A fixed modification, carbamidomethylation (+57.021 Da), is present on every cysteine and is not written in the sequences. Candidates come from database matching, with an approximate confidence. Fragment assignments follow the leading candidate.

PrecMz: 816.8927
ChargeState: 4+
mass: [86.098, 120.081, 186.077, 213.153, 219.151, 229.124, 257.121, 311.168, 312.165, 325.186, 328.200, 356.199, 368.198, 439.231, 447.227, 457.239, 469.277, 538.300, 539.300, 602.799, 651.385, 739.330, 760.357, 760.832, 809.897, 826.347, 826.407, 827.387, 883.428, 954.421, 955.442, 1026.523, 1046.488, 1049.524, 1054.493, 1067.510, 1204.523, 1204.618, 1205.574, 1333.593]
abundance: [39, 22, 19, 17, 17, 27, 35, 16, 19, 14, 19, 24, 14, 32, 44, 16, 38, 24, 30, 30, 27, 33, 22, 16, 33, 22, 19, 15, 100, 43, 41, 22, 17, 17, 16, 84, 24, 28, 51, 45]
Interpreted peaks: y14²⁺ 883.428; y9 1067.510; y11 1333.593; y4 447.227; y8 954.421; imm L/I 86.098; b6 469.277; b4 257.121; y13²⁺ 809.897; y6 739.330; y10²⁺ 602.799; b8-H2O 651.385; b5 356.199; b7-H2O 538.300; y12²⁺ 760.357; imm F 120.081; a5 328.200; y17²⁺ 1054.493
Candidate peptides:
#1 AGGAVLSILDEMENVFVWEHLQSYEGQSR	0.90
PTMs: none
Calculated monoisotopic mass: 3263.5557 Da
Share of listed intensity explained: 58%
Backbone bonds with an ion: 13 of 28
Species: Homo sapiens
Order taken from the database: A1-A4, S7-M12, E13-V15, Q22-S23, Y24-E25, G26-R29

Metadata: The sample was obtained from Homo sapiens. Digested with trypsin. Note that the instrument was TripleTOF 5600.